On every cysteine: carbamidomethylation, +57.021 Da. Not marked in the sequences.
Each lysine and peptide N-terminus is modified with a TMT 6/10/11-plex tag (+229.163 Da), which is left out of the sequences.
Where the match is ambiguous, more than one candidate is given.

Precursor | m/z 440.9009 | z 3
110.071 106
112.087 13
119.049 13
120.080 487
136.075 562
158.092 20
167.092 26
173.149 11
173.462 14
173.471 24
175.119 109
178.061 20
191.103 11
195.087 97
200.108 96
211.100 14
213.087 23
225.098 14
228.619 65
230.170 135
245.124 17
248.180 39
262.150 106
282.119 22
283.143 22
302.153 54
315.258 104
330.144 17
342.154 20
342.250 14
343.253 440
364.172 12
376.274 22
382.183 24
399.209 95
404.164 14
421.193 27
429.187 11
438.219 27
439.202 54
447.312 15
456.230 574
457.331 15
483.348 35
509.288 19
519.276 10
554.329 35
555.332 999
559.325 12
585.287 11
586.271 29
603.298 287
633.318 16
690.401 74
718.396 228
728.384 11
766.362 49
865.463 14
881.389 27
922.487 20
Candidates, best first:
#1 LPDYFGHSR, 99%
Formula: C58[13C]4H90N15[15N]O16
Share of listed intensity explained: 92%
Cleavages seen: 8 of 8
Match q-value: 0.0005
From protein: CTLH domain-containing protein (CTHT_0061820, G0SFF1)
Observed mass: 1319.681 Da
Residues whose order the peaks leave open: none
Assigned peaks:
175.119: y1
262.150: y2
399.209: y3
200.108: y3 2+
456.230: y4
228.619: y4 2+
603.298: y5
302.153: y5 2+
766.362: y6
881.389: y7
343.253: b1
555.332: b3
718.396: b4
865.463: b5
922.487: b6
158.092: y1-NH3
245.124: y2-NH3
382.183: y3-NH3
191.103: y3-H2O 2+
438.219: y4-H2O
439.202: y4-NH3
585.287: y5-H2O
586.271: y5-NH3
315.258: a1
690.401: a4
167.092: internal-GH-CO
195.087: internal-GH
213.087: internal-PD
225.098: internal-HS
282.119: internal-GHS
342.154: internal-FGH
429.187: internal-FGHS
110.071: Imm-H
112.087: Imm-R-NH3
120.080: Imm-F
136.075: Imm-Y
230.170: cleaved tag

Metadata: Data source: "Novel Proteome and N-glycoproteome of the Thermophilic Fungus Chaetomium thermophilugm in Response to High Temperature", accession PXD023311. Sample: Thermochaetoides thermophila. Enzymatic digestion was performed using trypsin. Spectra were acquired by HCD fragmentation; the instrument was Q Exactive Plus.